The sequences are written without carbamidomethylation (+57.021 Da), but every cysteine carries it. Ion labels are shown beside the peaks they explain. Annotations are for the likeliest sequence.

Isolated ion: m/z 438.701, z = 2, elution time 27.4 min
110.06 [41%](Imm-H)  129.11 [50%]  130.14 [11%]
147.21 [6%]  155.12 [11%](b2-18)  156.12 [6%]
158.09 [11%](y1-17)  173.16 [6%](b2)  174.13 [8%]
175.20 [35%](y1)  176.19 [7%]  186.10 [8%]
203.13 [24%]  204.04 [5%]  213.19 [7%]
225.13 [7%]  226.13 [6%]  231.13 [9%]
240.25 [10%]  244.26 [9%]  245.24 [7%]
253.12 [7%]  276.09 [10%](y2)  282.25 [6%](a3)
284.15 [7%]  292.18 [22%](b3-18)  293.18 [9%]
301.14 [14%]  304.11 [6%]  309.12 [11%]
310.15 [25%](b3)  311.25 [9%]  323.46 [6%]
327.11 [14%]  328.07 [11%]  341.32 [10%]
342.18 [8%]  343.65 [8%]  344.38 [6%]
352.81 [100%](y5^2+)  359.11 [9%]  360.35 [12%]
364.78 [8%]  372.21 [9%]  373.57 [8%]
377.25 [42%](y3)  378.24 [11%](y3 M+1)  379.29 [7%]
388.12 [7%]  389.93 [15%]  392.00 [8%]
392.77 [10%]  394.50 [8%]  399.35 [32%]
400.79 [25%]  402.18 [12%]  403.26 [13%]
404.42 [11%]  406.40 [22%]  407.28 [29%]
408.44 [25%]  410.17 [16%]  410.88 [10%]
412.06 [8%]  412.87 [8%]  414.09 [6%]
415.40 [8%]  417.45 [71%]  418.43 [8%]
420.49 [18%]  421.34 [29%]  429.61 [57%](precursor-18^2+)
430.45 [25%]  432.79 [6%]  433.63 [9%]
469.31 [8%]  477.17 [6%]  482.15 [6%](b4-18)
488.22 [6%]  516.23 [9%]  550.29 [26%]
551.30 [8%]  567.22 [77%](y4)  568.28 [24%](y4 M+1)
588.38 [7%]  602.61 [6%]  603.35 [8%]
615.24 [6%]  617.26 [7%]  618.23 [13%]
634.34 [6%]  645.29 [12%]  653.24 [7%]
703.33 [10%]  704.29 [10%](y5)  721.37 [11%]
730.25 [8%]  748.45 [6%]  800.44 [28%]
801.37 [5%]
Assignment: GDHW[Trp->Kynurenin]TTR
Probability: 0.90
Also possible: n/a
PTMs: oxidation to kynurenine on W4; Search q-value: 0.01

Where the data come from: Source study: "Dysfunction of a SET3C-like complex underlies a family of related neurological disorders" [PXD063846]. The sample comes from Mus musculus. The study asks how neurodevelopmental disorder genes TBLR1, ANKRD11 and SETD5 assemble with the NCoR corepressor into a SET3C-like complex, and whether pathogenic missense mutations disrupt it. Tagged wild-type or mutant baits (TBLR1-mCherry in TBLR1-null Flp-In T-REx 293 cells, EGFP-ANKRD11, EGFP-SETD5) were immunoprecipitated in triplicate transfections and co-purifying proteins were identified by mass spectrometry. The digestion used trypsin. Fragmentation was done with HCD. Expect fragment mass errors of up to 0.5 m/z.